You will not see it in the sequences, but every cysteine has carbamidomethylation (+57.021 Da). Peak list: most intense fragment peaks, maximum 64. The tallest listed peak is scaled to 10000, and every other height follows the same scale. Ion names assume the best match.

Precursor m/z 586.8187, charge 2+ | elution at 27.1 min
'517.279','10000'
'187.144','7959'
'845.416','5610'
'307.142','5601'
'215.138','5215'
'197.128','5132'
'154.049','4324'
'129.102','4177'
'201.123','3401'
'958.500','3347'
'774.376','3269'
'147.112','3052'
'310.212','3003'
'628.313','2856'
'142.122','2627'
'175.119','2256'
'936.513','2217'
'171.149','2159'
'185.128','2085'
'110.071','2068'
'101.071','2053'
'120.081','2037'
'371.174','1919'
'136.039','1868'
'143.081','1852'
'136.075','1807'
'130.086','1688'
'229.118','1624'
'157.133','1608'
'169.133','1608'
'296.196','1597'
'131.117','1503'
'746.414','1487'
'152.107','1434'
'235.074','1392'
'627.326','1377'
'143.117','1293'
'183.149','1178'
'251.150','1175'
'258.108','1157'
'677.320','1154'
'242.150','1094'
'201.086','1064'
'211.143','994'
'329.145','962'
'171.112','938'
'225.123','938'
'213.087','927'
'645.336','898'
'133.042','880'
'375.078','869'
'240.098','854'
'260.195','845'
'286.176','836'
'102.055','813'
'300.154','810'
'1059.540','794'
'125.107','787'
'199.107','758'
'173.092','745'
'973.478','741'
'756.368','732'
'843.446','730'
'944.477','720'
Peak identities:
m/z 147.11: y1+
m/z 307.14: y2+
m/z 517.28: y4+
m/z 645.34: y5+
m/z 774.38: y6+
m/z 845.42: y7+
m/z 958.50: y8+
m/z 1059.54: y9+
m/z 215.14: b2+
m/z 129.10: y1-H2O+
m/z 130.09: y1-NH3+
m/z 628.31: y5-NH3+
m/z 756.37: y6-H2O+
m/z 197.13: b2-H2O+
m/z 310.21: b3-H2O+
m/z 187.14: a2+
m/z 157.13: int LA-CO
m/z 173.09: int AE-CO
m/z 183.15: int PI-CO
m/z 185.13: int LA
m/z 201.09: int AE
m/z 211.14: int PI
m/z 240.10: int EQ-H2O
m/z 258.11: int EQ
m/z 286.18: int TLA
m/z 329.15: int AEQ
m/z 371.17: int PIC
m/z 101.07: Imm-Q
m/z 102.06: Imm-E
m/z 133.04: Imm-C(cam)
Putative peptide: LTLAEQPICK
Posterior probability: 0.99
Molecular formula: C51H89N13O16S
Share of listed intensity explained: 61%
Bond coverage: 8 of 9
Precursor neutral mass: 1171.623 Da
Residues the ladder does not order: P7-I8

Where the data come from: The sample comes from Homo sapiens. MS/MS fragmentation: HCD.